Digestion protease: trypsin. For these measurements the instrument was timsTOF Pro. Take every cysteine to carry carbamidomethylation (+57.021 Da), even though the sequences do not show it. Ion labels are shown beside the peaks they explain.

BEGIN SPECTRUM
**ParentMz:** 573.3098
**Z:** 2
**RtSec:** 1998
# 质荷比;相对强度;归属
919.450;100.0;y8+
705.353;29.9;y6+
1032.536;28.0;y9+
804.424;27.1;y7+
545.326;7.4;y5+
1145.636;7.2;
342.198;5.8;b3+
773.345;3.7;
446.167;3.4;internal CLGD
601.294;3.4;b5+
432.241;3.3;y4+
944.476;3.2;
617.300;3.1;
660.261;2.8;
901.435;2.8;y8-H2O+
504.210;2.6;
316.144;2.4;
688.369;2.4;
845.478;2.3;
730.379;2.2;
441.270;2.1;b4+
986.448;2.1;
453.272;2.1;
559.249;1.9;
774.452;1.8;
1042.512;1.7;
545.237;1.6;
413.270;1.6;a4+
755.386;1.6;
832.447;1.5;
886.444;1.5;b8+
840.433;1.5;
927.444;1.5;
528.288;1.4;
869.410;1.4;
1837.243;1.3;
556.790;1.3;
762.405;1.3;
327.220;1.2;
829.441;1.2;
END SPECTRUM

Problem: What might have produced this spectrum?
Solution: LLDVCLGDLK (prob. 99%)